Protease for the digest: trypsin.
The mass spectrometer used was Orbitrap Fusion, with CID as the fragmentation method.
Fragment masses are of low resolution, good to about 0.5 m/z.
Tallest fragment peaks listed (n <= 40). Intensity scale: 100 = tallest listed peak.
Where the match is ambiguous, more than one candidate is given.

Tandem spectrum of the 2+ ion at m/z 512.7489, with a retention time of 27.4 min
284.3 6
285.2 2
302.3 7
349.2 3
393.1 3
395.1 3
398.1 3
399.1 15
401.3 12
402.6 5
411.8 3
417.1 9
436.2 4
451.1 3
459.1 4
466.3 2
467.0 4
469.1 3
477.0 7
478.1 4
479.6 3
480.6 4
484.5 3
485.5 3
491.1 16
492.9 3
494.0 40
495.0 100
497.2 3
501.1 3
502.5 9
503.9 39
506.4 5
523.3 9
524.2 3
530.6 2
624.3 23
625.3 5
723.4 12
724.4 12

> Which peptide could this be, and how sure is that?
DSVVTSSSSR (confident, 99%)

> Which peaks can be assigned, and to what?
b3 302.3
y3 349.2
b4 401.3
y8++ 411.8
y4 436.2
parent-H2O++ 503.9
y5-NH3 506.4
y5 523.3
y5 13C 524.2
y6 624.3
y6 13C 625.3
y7 723.4

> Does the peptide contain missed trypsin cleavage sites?
None present.

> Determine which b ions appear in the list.
b3 and b4.

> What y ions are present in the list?
y3, y4, y5, y6, y7 and y8.

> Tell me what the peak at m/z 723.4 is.
m/z 723.4: y7, the last 7 residues (VTSSSSR), charge 1+.